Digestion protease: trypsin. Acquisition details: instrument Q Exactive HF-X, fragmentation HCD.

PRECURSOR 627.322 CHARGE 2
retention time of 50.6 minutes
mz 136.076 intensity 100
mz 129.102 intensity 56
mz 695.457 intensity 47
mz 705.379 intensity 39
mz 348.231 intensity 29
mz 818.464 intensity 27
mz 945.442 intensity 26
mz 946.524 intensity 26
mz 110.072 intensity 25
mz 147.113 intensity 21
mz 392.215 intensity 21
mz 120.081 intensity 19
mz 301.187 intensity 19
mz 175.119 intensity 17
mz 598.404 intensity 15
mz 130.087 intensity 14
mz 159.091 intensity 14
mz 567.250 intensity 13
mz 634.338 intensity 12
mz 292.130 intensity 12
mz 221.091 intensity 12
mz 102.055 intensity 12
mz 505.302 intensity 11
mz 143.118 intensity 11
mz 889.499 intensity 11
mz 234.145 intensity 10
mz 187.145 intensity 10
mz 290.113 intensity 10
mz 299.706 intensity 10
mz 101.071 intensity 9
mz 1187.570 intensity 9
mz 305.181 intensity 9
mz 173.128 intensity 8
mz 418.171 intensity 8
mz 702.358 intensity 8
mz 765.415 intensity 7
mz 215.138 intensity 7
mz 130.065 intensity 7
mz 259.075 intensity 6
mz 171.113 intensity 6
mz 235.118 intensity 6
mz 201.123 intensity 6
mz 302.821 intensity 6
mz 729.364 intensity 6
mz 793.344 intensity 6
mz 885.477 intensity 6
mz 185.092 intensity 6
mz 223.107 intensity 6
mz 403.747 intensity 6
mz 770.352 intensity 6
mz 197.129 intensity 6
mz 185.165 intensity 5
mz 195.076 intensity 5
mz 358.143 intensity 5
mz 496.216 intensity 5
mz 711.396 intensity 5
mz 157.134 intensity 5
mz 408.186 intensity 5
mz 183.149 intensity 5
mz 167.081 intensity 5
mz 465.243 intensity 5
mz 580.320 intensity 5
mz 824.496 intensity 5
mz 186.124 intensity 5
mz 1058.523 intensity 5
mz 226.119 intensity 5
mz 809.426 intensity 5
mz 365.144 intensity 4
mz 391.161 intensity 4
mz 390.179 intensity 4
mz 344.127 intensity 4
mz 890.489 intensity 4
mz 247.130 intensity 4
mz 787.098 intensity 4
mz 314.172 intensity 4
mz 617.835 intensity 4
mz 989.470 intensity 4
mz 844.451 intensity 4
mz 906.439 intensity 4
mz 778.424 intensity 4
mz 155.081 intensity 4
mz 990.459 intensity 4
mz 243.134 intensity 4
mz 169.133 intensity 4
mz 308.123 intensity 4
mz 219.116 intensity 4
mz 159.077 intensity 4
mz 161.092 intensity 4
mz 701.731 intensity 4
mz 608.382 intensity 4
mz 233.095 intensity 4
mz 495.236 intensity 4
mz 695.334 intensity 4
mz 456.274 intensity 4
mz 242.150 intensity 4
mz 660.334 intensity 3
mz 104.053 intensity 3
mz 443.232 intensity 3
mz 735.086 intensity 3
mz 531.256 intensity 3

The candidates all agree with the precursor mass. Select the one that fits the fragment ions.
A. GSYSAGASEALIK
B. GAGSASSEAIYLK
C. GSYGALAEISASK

C, that is, GSYGALAEISASK.

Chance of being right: 0.99
Ions assigned:
mz,ion
147.113,y1
234.145,y2
305.181,y3
392.215,y4
505.302,y5
634.338,y6
705.379,y7
818.464,y8
889.499,y9
946.524,y10
308.123,b3
365.144,b4
129.102,y1-H2O
130.087,y1-NH3
465.243,y10-NH3^2+
290.113,b3-H2O
418.171,b5-H2O
531.256,b6-H2O
242.150,internal GAL
292.130,internal YGA
314.172,internal LAE
102.055,imm. E
136.076,imm. Y